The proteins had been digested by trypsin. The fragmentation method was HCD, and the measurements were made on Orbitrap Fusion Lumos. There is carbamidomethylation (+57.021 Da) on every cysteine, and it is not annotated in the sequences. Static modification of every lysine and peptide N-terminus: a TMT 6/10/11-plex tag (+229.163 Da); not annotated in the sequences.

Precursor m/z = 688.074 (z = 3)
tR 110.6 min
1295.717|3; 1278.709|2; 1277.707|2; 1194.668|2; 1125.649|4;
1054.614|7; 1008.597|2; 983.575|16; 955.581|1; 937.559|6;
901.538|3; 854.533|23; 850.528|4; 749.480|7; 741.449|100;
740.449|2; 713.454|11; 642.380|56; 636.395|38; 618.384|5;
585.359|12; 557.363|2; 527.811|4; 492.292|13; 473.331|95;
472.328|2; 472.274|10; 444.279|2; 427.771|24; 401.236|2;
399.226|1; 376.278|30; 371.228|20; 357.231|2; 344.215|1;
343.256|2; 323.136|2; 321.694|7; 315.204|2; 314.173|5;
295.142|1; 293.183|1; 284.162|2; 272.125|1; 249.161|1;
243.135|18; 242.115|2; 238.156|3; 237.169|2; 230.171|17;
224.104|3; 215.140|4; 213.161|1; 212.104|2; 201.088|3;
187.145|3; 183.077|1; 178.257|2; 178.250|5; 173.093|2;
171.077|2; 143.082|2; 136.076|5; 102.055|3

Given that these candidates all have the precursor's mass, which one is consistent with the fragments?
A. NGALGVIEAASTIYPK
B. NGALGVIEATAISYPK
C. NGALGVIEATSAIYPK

The answer is A. The b and y ions that match come to 18 for A, 14 for B and 15 for C.

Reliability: 0.99
Peak labels: {"376.278": "y1", "473.331": "y2", "237.169": "y2 2+", "636.395": "y3", "749.480": "y4", "850.528": "y5", "937.559": "y6", "1008.597": "y7", "344.215": "b1", "401.236": "b2", "472.274": "b3", "585.359": "b4", "642.380": "b5", "741.449": "b6", "854.533": "b7", "983.575": "b8", "1054.614": "b9", "1125.649": "b10", "618.384": "y3-H2O", "1194.668": "b11-H2O", "1295.717": "b12-H2O", "444.279": "a3", "557.363": "a4", "713.454": "a6", "955.581": "a8", "143.082": "int. AA", "173.093": "int. EA-CO", "183.077": "int. EA-H2O", "187.145": "int. TI-CO", "201.088": "int. EA", "213.161": "int. VI", "215.140": "int. TI", "243.135": "int. IE", "272.125": "int. EAA", "314.173": "int. IEA", "399.226": "int. GVIE", "102.055": "immonium E", "136.076": "immonium Y", "230.171": "intact tag"}